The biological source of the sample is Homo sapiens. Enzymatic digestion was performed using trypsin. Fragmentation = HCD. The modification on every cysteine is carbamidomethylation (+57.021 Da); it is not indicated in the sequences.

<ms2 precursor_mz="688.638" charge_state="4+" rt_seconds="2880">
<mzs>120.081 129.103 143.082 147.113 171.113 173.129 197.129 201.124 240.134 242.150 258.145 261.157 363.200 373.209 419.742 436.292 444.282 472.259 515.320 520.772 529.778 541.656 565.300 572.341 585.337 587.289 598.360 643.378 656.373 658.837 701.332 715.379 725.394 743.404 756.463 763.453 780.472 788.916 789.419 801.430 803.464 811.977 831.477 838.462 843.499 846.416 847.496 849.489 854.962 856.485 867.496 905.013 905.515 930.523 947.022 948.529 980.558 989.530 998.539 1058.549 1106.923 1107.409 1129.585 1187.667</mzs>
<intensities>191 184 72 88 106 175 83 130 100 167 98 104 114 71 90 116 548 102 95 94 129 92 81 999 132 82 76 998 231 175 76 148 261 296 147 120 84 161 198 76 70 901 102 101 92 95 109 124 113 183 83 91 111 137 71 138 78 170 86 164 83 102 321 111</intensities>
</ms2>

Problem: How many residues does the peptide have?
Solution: It contains 29 residues.

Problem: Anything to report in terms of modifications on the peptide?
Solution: The answer is no.

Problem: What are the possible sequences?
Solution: KQAGSLASLSDAPPLKSGLSSLAGAPSLK - 99%

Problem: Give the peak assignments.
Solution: [(120.081, "b2-18^2"), (129.103, "y1-18"), (147.113, "y1"), (171.113, "int(GL)"), (173.129, "int(SL-28)"), (201.124, "int(SL)"), (240.134, "b2-17"), (242.150, "int(LAG)"), (258.145, "int(GSL)"), (363.200, "b8-18^2"), (419.742, "b9-18^2"), (436.292, "int(PPLK)"), (444.282, "y4"), (515.320, "y5"), (520.772, "b11-18^2"), (529.778, "b11^2"), (541.656, "y17^3"), (565.300, "b12^2"), (572.341, "y6"), (585.337, "b6"), (643.378, "y7"), (656.373, "b7"), (725.394, "b8-18"), (743.404, "b8"), (756.463, "y8"), (763.453, "y16^2"), (803.464, "y17-17^2"), (811.977, "y17^2"), (843.499, "y9"), (847.496, "y18^2"), (854.962, "b18^2"), (856.485, "b9"), (905.013, "y19^2"), (905.515, "y19^2 iso1"), (930.523, "y10"), (948.529, "y20^2"), (989.530, "b21-18^2"), (998.539, "b21^2"), (1058.549, "b11"), (1129.585, "b12"), (1187.667, "y13")]

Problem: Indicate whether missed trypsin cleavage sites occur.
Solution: Cleavage did not occur after K1 and K16; the total is 2.

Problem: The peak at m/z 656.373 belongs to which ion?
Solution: The ion b7 accounts for m/z 656.373: the first 7 residues (KQAGSLA), charge 1+.